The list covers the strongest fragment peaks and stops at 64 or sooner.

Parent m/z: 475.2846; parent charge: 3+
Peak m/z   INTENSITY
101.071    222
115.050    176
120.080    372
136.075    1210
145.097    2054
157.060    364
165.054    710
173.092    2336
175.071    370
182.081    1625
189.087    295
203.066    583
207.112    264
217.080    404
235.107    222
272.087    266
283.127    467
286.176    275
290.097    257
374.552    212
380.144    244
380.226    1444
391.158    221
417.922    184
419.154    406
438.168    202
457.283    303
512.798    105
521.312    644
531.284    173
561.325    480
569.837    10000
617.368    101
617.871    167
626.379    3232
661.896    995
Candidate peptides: {"TALPQLRLPATSR": "99%"}
Precursor error: +0.9 ppm | Explained intensity: 73% | Bond coverage: 6 of 12 | Precursor neutral mass: 1422.832 Da
Peak identities:
101.071	Imm-Q
145.097	a2
173.092	b2
189.087	int(TS)
286.176	b3
380.226	y10+++
417.922	y11+++
457.283	y8++
512.798	y9-NH3++
521.312	y9++
531.284	y5
561.325	y10-NH3++
569.837	y10++
617.368	y11-H2O++
617.871	y11-NH3++
626.379	y11++
661.896	y12++

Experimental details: Sample conditions: organism: Tityus metuendus; material: crude soluble venom; extract: multi-enzymatic limited digestion (trypsin, Glu-C, chymotrypsin); method: nanoLC-MS/MS, Q Exactive Plus, positive mode, DDA Top12. Fragmentation technique: HCD.